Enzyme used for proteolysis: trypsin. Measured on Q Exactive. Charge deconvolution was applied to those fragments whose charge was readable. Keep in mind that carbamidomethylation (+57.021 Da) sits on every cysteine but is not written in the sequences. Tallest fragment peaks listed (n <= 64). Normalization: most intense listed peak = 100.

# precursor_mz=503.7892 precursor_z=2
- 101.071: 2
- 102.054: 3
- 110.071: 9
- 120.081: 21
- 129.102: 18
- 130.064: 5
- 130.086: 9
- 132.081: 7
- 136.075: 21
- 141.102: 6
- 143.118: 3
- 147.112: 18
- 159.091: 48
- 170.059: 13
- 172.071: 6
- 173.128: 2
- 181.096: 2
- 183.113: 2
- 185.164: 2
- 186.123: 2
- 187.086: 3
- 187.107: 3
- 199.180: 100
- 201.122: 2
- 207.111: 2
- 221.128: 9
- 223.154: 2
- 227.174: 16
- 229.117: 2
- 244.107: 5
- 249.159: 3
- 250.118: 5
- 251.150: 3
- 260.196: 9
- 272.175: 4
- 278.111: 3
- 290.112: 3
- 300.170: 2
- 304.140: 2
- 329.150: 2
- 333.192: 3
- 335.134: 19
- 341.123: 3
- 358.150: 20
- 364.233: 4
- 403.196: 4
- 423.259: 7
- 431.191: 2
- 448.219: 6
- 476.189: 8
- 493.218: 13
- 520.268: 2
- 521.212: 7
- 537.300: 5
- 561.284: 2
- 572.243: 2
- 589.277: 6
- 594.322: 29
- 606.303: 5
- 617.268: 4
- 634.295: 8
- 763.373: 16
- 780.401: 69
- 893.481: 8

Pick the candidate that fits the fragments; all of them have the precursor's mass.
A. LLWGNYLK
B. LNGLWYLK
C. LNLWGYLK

Option A.

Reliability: secure, 99%
Fragment ions: y1 (147.112), y2 (260.196), y3 (423.259), y4 (537.300), y5 (594.322), y6 (780.401), y7 (893.481), b2 (227.174), y1-H2O (129.102), y1-NH3 (130.086), y6-NH3 (763.373), a2 (199.180), GN internal (172.071), WG internal (244.107), NY-CO internal (250.118), LW-CO internal (272.175), NY internal (278.111), LW internal (300.170), GNY internal (335.134), WGN internal (358.150), GNYL internal (448.219), WGNY internal (521.212), Imm-Y (136.075), Imm-W (159.091)